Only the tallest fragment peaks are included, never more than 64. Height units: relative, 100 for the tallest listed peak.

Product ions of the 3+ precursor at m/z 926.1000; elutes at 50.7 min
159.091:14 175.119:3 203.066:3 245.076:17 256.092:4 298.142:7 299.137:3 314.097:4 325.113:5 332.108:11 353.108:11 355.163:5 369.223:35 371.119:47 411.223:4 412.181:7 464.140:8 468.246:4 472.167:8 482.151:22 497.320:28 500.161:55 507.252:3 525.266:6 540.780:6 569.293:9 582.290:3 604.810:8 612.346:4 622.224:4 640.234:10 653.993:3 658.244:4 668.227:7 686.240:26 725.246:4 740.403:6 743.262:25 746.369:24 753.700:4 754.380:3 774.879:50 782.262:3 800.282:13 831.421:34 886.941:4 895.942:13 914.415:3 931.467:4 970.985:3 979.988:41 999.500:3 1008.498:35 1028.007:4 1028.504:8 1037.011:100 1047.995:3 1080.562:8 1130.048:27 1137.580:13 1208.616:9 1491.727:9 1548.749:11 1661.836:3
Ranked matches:
* QGSDEWGGPAELGPGEAGPGWQDKPPR isolated at M+1 (confidence 75%)
* Q[Deamidated]GSDEWGGPAELGPGEAGPGWQDKPPR (confidence 15%)
The extra dalton could be deamidation or an isotope peak.
Source protein: Protein Smaug homolog 2 (SAMD4B, Q5PRF9)
Position in protein: 170-196
Species: Homo sapiens
Fragment assignments, taking the likeliest candidate:
159.091 14 imm(W)
175.119 3 y1
203.066 3 int SD
245.076 17 int DE
256.092 4 b3-NH3
298.142 7 int PAE
299.137 3 unassigned
314.097 4 int SDE-H2O
325.113 5 unassigned
332.108 11 int SDE
353.108 11 unassigned
355.163 5 int GPAE
369.223 35 y3
371.119 47 b4-NH3
411.223 4 int PAEL
412.181 7 int PGEAG
464.140 8 unassigned
468.246 4 int PAELG
472.167 8 unassigned
482.151 22 unassigned
497.320 28 y4
500.161 55 b5-NH3
507.252 3 unassigned
525.266 6 unassigned
540.780 6 y9 2+
569.293 9 y10 2+
582.290 3 unassigned
604.810 8 y11 2+
612.346 4 y5
622.224 4 unassigned
640.234 10 unassigned
653.993 3 unassigned
658.244 4 unassigned
668.227 7 unassigned
686.240 26 b6-NH3
725.246 4 unassigned
740.403 6 y6
743.262 25 b7-NH3
746.369 24 y14 2+
753.700 4 unassigned
754.380 3 unassigned
774.879 50 y15 2+
782.262 3 unassigned
800.282 13 b8-NH3
831.421 34 y16 2+
886.941 4 y17-H2O 2+
895.942 13 y17 2+
914.415 3 unassigned
931.467 4 y18 2+
970.985 3 y19-H2O 2+
979.988 41 y19 2+
999.500 3 y20-H2O 2+
1008.498 35 y20 2+
1028.007 4 y21-H2O 2+
1028.504 8 y21-NH3 2+
1037.011 100 y21 2+
1047.995 3 unassigned
1080.562 8 y9
1130.048 27 y22 2+
1137.580 13 y10
1208.616 9 y11
1491.727 9 y14
1548.749 11 y15
1661.836 3 y16

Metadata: Derived from Homo sapiens. Enzymatic digestion was performed using trypsin. Spectra were acquired by HCD fragmentation.